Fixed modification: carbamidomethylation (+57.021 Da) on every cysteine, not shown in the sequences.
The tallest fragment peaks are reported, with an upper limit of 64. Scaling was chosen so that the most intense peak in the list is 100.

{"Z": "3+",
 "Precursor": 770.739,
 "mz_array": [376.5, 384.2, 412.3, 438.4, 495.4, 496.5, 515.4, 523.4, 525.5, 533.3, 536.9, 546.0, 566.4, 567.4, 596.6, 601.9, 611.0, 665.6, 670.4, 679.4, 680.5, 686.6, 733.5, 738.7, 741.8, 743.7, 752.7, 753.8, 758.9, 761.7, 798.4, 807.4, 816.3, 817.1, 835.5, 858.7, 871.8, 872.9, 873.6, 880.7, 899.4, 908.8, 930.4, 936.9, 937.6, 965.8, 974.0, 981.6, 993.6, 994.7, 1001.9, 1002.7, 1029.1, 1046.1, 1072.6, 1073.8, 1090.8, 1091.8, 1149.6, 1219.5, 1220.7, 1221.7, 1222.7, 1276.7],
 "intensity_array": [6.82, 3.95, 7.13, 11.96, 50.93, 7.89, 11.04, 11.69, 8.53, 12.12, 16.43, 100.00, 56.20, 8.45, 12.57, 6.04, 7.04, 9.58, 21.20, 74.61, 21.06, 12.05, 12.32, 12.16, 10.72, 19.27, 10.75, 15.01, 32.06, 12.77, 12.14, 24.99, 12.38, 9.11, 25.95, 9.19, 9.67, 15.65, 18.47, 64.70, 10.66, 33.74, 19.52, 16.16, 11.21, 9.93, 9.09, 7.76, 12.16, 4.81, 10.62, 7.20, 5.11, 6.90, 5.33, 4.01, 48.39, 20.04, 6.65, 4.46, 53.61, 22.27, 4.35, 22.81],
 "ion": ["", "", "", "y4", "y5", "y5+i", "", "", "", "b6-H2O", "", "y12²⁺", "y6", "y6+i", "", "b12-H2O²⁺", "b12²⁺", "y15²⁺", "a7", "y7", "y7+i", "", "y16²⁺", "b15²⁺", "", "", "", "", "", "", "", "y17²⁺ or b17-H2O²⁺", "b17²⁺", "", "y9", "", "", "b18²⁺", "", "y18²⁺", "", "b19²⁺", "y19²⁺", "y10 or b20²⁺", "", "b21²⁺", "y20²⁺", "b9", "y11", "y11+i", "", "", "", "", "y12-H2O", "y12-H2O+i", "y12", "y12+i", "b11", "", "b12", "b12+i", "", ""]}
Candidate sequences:
- YGSGSVFM(+15.99)K(+8.01)PAAPGTGVIAGGPVR(+10.01)	very strong
Matched intensity: 71%; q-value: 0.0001; Protein's organism: Staphylococcus aureus

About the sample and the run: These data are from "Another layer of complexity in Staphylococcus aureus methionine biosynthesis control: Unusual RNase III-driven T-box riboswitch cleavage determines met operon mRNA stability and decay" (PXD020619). The sample comes from Staphylococcus aureus subsp. aureus str. Newman. Protein cleavage by trypsin. The fragment scans are low resolution (about ±0.5 m/z).